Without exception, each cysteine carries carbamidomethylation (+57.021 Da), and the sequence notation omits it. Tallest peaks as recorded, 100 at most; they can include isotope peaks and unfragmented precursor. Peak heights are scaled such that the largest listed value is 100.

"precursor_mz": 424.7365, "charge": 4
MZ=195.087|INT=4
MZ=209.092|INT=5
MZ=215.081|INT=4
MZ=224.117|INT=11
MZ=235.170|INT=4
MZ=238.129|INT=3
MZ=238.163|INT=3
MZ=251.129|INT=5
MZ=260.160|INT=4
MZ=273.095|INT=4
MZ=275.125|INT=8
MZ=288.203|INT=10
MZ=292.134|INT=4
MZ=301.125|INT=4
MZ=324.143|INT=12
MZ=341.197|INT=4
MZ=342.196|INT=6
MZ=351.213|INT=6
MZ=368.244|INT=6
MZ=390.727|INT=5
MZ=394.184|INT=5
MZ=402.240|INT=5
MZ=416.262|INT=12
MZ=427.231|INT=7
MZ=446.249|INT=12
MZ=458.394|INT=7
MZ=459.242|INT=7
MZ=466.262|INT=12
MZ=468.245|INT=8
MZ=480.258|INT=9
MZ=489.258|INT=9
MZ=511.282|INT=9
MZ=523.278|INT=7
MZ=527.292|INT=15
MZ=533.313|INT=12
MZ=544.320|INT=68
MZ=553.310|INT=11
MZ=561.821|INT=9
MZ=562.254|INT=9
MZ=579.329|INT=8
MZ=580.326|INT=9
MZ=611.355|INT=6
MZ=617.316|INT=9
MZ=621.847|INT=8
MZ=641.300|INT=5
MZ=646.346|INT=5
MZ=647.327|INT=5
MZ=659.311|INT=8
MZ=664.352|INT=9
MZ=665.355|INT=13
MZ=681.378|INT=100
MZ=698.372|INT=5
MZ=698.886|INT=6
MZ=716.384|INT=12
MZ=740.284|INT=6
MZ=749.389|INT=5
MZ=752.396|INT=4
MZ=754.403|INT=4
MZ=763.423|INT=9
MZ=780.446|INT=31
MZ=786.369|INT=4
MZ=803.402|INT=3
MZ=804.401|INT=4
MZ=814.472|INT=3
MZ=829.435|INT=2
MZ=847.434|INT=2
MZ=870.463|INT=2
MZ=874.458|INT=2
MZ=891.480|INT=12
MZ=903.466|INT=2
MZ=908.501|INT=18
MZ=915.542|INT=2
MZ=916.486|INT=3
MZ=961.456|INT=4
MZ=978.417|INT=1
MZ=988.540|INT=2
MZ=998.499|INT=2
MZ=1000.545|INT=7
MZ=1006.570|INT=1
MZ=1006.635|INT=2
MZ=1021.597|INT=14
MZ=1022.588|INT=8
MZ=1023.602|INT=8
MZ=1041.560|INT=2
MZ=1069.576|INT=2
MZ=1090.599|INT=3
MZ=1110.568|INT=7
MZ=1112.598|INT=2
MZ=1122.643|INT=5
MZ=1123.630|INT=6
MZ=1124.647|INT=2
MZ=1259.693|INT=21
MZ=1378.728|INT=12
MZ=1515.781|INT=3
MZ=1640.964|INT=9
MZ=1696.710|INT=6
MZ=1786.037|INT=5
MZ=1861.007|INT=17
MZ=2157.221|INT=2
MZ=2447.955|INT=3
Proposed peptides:
- LWHHTLQVHQQLR (99%)
Modifications: none; Elemental formula: C77H118N26O18; Calculated mass: 1694.9117 Da; Precursor error: +3.0 ppm; Matched intensity: 56%; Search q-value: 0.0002; Source protein: tRNA-dihydrouridine(16/17) synthase [NAD(P)(+)]-like (Dus1l, Q8C2P3); Species: Mus musculus
Identified fragments: int(HH) 275.125 | y2 288.203 | int(WH) 324.143 | y5(2+) 341.197 | y6(2+) 390.727 | int(HQQ) 394.184 | y3 416.262 | y7-17(2+) 446.249 | y11(3+) 466.262 | int(HTLQ) 480.258 | int(HHTL) 489.258 | y4-17 527.292 | y4 544.320 | y9-17(2+) 553.310 | y9(2+) 561.821 | int(WHHT) 562.254 | y10-17(2+) 621.847 | y5-17 664.352 | y5 681.378 | y11(2+) 698.886 | b12-18(2+) 752.396 | y6-17 763.423 | y6 780.446 | y7-17 891.480 | y7 908.501 | b7 916.486 | y8 1021.597 | y9 1122.643 | y10 1259.693 | y11-18 1378.728

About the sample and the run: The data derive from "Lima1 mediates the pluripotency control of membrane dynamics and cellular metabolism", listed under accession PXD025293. The material is from Mus musculus. The study examines the role of Lima1 in mouse embryos and pluripotent stem cells, including its control by the naive pluripotency circuit and its function in membrane blebbing and mitochondrial energetics. This proteomics dataset identifies potential Lima1 interactors by proximity-dependent biotinylation followed by enrichment of biotinylated peptides. Protease used: trypsin. Instrument for these spectra: timsTOF Pro. Charge deconvolution was applied to those fragments whose charge was readable.